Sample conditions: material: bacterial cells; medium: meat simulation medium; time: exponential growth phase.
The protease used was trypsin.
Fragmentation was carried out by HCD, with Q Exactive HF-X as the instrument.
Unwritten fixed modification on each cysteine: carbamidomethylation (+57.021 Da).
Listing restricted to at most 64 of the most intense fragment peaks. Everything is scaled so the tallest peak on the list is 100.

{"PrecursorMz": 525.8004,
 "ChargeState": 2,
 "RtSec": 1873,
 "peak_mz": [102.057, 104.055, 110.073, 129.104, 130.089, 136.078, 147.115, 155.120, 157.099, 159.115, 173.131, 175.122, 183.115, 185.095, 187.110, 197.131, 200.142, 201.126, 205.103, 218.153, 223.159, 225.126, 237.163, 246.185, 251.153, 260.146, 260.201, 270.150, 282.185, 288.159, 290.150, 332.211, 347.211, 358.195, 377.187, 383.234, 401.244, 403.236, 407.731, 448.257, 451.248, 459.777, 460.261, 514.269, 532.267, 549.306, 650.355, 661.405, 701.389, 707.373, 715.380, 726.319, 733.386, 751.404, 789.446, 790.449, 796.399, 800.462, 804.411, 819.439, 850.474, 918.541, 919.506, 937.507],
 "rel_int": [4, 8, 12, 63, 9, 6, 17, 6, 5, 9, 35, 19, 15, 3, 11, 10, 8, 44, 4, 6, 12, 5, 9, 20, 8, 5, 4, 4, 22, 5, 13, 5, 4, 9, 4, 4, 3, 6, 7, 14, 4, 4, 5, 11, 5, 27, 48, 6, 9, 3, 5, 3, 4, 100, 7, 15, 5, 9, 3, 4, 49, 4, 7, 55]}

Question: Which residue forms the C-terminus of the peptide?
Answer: R, that is, arginine.

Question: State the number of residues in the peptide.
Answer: The peptide has 10 residues.

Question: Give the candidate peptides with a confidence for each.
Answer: ISVTTTTATR
P(correct): 99%

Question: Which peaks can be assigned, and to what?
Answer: internal-SV-CO = 159.12 | a(2) = 173.13 | y(1) = 175.12 | b(2)-H2O = 183.12 | internal-SV = 187.11 | b(2) = 201.13 | internal-SVT-H2O = 270.15 | b(3)-H2O = 282.19 | internal-SVT = 288.16 | y(3) = 347.21 | b(4)-H2O = 383.23 | b(4) = 401.24 | y(4) = 448.26 | y(5) = 549.31 | y(6) = 650.36 | y(7)-H2O = 733.39 | y(7) = 751.40 | y(8) = 850.47 | y(9) = 937.51

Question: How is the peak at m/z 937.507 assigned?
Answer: The peak at m/z 937.507 comes from y(9), that is, the last 9 residues (SVTTTTATR), charge 1+.

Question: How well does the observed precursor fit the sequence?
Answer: We calculate m/z 525.7931, so the error is +13.8 ppm.